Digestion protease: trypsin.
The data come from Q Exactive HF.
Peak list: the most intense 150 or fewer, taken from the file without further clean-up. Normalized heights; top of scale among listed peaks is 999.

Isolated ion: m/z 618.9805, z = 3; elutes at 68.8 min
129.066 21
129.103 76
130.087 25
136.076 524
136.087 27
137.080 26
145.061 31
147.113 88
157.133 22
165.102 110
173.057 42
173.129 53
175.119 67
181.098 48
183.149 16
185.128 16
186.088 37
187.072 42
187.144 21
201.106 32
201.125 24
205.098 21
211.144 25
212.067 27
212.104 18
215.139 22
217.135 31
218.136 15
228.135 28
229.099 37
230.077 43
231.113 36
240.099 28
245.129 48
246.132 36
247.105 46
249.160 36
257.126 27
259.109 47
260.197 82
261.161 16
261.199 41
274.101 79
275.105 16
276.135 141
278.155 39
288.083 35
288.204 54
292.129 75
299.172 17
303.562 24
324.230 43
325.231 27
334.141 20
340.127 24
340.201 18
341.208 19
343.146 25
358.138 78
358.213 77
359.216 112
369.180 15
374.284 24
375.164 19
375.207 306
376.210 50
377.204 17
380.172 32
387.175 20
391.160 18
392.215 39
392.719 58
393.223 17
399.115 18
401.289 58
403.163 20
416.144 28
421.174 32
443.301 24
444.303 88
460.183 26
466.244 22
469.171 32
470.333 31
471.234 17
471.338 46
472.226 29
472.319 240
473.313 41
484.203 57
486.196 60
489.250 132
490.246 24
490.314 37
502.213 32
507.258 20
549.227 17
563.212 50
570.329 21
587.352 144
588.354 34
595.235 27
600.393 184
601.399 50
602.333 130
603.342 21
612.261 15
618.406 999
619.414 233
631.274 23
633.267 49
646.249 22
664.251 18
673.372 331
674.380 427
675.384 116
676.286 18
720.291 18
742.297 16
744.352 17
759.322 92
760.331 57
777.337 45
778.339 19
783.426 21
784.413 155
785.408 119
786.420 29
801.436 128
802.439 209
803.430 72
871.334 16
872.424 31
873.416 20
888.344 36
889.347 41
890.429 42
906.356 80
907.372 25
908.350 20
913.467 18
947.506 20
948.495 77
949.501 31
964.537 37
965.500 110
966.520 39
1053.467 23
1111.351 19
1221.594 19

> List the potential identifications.
FQDGDLTLYQSN(+0.98)AILR [98%]

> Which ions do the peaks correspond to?
immonium Y 136.076, y6 674.380, y4 472.319, y7 802.439, y5 587.352, b2 276.135, y6 iso1 675.384, y8 965.500, b7-H2O 759.322, internal SN(+0.98)A 274.101, y8-NH3 948.495, y1 175.119, y3 401.289, y7-H2O(2+) 392.719, b7-H2O iso1 760.331, y2 288.204, b5 563.212, b2-NH3 259.109, b7 777.337, b8 890.429, internal DGD 288.083, y5 iso1 588.354, b8-H2O 872.424, y8-NH3 iso1 949.501, internal QDGD 416.144, immonium Y iso1 137.080, y5-NH3 570.329, b8-NH3 873.416, y8-H2O 947.506, b7 iso1 778.339, b3 391.160, b6 676.286, y7-H2O(2+) iso1 393.223, internal SN(+0.98)A iso1 275.105

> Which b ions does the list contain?
b2, b3, b5, b6, b7 and b8.

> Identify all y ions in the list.
y1, y2, y3, y4, y5, y6, y7 and y8.